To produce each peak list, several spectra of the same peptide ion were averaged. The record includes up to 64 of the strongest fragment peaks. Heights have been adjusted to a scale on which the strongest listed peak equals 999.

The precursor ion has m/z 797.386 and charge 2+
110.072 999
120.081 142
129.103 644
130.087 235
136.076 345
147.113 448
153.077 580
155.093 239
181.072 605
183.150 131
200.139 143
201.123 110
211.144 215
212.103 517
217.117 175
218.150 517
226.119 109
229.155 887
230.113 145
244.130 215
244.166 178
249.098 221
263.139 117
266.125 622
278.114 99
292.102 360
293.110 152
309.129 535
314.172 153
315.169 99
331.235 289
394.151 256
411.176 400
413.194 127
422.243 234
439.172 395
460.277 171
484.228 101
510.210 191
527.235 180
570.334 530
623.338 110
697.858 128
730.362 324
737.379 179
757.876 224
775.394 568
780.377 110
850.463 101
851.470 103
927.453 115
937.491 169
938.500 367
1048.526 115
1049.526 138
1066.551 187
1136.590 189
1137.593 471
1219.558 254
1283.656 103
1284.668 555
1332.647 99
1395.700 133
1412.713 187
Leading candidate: HQF(+44.99)AQSLNYEIAK (confidence 99%)
Mods: nitration on F3 | Chemical formula: C70H104N20O23 | Calculated mass: 1592.7583 Da | Intensity explained: 35% | Backbone bonds with an ion: 10 of 12 | From protein: Phosphate acetyltransferase (pta, P0A9M8) | Order not shown by the fragments: H1-Q2, A4-Q5
Peak annotations:
110.072 999 imm H
120.081 142 imm F
129.103 644 y1-18
130.087 235 y1-17
136.076 345 imm Y
147.113 448 y1
153.077 580 ?
155.093 239 ?
181.072 605 ?
183.150 131 ?
200.139 143 y2-18
201.123 110 y2-17
211.144 215 ?
212.103 517 ?
217.117 175 ?
218.150 517 y2
226.119 109 ?
229.155 887 ?
230.113 145 ?
244.130 215 ?
244.166 178 ?
249.098 221 b2-17
263.139 117 ?
266.125 622 b2
278.114 99 ?
292.102 360 ?
293.110 152 ?
309.129 535 ?
314.172 153 int. EIA
315.169 99 int. SLN
331.235 289 y3
394.151 256 ?
411.176 400 ?
413.194 127 ?
422.243 234 ?
439.172 395 ?
460.277 171 y4
484.228 101 ?
510.210 191 ?
527.235 180 ?
570.334 530 ?
623.338 110 y5
697.858 128 ?
730.362 324 ?
737.379 179 y6
757.876 224 ?
775.394 568 ?
780.377 110 ?
850.463 101 y7
851.470 103 y7 iso1
927.453 115 ?
937.491 169 y8
938.500 367 ?
1048.526 115 y9-17
1049.526 138 y9-17 iso1
1066.551 187 ?
1136.590 189 y10
1137.593 471 ?
1219.558 254 ?
1283.656 103 ?
1284.668 555 ?
1332.647 99 ?
1395.700 133 ?
1412.713 187 ?

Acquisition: The sample material stems from Escherichia coli. The data were collected using HCD fragmentation.